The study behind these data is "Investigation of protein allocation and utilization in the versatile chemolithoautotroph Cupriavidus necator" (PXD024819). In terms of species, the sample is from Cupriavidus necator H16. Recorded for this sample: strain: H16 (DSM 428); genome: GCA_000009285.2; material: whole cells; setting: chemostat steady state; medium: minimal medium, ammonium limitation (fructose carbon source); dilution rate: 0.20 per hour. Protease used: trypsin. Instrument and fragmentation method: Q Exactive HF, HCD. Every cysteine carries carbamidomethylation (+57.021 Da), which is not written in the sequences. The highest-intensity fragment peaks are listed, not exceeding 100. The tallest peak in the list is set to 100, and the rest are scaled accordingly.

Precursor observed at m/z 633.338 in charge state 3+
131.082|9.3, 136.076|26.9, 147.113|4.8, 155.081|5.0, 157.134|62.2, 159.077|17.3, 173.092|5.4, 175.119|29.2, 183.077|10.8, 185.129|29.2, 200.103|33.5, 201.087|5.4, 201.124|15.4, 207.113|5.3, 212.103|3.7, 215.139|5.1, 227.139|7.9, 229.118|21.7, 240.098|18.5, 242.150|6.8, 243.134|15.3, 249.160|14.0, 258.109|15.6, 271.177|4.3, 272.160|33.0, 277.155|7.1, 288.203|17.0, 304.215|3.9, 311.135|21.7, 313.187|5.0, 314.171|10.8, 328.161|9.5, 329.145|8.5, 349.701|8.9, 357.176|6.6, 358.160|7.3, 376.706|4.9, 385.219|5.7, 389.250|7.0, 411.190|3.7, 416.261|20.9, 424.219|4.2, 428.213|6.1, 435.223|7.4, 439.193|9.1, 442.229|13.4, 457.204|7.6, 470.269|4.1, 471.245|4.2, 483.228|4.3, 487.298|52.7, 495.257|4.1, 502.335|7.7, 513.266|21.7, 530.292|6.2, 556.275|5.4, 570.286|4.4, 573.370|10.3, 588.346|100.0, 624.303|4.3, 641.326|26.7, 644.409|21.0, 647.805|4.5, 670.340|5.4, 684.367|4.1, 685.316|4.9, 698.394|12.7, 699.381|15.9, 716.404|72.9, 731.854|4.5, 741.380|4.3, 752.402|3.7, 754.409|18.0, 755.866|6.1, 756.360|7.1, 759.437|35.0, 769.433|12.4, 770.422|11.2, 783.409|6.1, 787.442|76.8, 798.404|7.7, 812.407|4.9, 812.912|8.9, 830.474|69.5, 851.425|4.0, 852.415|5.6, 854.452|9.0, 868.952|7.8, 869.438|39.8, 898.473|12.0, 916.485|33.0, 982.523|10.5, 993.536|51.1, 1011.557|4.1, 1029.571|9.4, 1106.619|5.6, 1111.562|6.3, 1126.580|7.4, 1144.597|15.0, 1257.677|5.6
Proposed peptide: AIEQAQIDLEAQTAQLR
Reliability: confident, 99%
Could also be: n/a
Modified residues: none
Calculated mass: 1896.9905 Da
Cleavages seen: 15 of 16
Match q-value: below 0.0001
Source protein: Chromosome partition protein Smc (smc, Q0KA09)
Species: Cupriavidus necator
Observed mass: 1896.992 Da
Stretches of unproven order: A1-I2
Peak identities: 175.119: y1 +R; 288.203: y2 +L; 416.261: y3 +Q; 487.298: y4 +A; 588.346: y5 +T; 716.404: y6 +Q; 787.442: y7 +A; 916.485: y8 +E; 1029.571: y9 +L; 1144.597: y10 +D; 1257.677: y11 +I; 185.129: b2 +AI; 314.171: b3 +E; 442.229: b4 +Q; 513.266: b5 +A; 641.326: b6 +Q; 754.409: b7 +I; 869.438: b8 +D; 982.523: b9 +L; 1111.562: b10 +E; 271.177: y2-17; 470.269: y4-17; 698.394: y6-18; 699.381: y6-17; 349.701: y6-18^2; 769.433: y7-18; 770.422: y7-17; 385.219: y7-18^2; 898.473: y8-18; 1011.557: y9-18; 1126.580: y10-18; 684.367: y12-18^2; 424.219: b4-18; 495.257: b5-18; 624.303: b6-17; 851.425: b8-18; 852.415: b8-17; 157.134: a2; 155.081: internal TA-18; 173.092: internal TA; 183.077: internal EA-18; 200.103: internal QA; 201.087: internal EA; 201.124: internal ID-28; 215.139: internal IE-28; 229.118: internal ID; 240.098: internal EQ-18; 242.150: internal QI; 243.134: internal IE; 258.109: internal EQ; 311.135: internal EQA-18; 313.187: internal AQI; 328.161: internal QAQ; 329.145: internal EQA; 357.176: internal QID; 358.160: internal DLE; 428.213: internal AQID; 457.204: internal EQAQ; 471.245: internal IDLE
Probable second peptide in the scan: SALYADAALTIR [z=2] - 159.077: b2; 272.160: b3; 389.250: y3; 435.223: b4; 502.335: y4; 573.370: y5; 644.409: y6; 759.437: y7; 830.474: y8; 993.536: y9; 1106.619: y10